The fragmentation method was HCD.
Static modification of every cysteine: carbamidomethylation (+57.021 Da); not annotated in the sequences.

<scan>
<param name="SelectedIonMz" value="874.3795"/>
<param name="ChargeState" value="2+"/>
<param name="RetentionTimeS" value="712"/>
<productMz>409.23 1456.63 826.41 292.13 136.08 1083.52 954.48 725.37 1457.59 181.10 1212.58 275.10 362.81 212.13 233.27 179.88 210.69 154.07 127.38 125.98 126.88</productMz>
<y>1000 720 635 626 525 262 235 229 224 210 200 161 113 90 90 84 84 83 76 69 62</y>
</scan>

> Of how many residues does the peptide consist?
14 amino acid residues.

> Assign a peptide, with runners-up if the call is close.
YQEDEEQTSTQPHR
Probability: 0.99

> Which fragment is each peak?
136.08 [Imm-Y], 275.10 [b2-17], 292.13 [b2], 409.23 [y3], 725.37 [y6], 826.41 [y7], 954.48 [y8], 1083.52 [y9], 1212.58 [y10], 1456.63 [y12]